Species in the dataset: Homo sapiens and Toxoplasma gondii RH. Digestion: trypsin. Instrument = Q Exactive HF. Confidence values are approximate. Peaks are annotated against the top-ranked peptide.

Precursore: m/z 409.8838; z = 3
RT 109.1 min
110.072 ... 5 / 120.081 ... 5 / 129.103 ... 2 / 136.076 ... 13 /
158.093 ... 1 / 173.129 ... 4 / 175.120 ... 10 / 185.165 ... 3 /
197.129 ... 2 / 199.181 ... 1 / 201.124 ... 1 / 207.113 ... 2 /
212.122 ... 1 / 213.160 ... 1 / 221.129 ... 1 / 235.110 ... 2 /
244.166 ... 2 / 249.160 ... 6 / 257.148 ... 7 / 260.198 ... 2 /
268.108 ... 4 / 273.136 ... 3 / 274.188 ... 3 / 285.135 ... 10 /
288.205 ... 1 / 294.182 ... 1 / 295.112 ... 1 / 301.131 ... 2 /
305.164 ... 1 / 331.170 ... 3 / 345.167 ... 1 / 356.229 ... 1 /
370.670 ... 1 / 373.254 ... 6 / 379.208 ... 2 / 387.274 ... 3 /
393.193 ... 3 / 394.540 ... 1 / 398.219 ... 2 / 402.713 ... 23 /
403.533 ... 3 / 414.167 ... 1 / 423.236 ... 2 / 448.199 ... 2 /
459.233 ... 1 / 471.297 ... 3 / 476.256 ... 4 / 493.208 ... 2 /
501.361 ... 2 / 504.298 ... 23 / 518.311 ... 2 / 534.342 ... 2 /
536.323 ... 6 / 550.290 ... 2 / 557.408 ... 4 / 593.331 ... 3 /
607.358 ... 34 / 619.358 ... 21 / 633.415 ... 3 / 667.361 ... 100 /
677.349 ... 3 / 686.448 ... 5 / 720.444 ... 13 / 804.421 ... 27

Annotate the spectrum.
- 667.361: y5+
- 804.421: y6+
- 402.713: y6++
- 504.298: y4+
- 136.076: Imm-Y
- 285.135: int FH
- 175.120: y1+
- 249.160: a2+
- 373.254: y3+
- 120.081: Imm-F
- 110.072: Imm-H
- 274.188: y2+
- 273.136: int HY-CO
- 301.131: int HY
- 398.219: int IFH
- 448.199: int FHY
- 158.093: y1-NH3+
- 356.229: y3-NH3+
- 295.112: int YM

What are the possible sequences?
1) YIFHYMVVR (prob. 99%)

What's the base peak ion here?
The ion at m/z 667.361 is y5+, corresponding to the last 5 residues (YMVVR), charge 1+.

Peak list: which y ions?
y1, y2, y3, y4, y5 and y6.